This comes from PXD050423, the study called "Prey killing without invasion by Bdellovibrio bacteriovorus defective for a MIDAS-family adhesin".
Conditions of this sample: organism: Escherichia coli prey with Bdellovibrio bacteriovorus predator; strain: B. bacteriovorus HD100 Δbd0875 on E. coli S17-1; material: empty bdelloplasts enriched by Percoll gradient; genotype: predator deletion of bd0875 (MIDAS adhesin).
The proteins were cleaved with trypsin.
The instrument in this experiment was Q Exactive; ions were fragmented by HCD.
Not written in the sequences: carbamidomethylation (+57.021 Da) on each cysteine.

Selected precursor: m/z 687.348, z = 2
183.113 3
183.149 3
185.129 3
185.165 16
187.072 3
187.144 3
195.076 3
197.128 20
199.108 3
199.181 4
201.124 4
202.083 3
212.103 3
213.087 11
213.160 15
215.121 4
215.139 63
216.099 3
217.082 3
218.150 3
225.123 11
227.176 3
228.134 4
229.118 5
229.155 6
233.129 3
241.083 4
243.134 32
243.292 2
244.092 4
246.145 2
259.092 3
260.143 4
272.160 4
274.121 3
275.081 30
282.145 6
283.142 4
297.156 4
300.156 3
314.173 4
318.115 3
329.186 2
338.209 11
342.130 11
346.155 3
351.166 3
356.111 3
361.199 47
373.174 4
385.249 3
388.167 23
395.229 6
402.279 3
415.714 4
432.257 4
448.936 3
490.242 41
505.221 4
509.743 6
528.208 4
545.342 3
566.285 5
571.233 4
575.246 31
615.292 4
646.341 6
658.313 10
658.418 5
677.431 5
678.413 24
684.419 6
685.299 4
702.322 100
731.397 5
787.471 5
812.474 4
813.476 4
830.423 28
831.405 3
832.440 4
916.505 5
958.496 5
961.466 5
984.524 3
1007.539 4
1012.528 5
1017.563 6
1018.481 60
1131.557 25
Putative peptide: ELLGMKPDEWR
Match confidence: very strong, 99%
Other contenders: none
Modified residues: none
Formula: C61H96N16O18S
Calculated mass: 1372.6809 Da
Matched intensity: 55%
Neutral mass: 1372.681 Da
Labelled peaks:
mz,ion
199.181,int(LL-CO)
213.087,int(PD)
215.139,a(2)
225.123,b(2)-H2O
227.176,int(LL)
243.134,b(2)
260.143,int(MK)
338.209,b(3)-H2O
342.130,int(PDE)
361.199,y(2)
395.229,b(4)-H2O
415.714,y(6)^2+
490.242,y(3)
509.743,y(8)^2+
528.208,int(PDEW)
566.285,y(9)^2+
685.299,y(5)-NH3
702.322,y(5)
830.423,y(6)
961.466,y(7)
1018.481,y(8)
1131.557,y(9)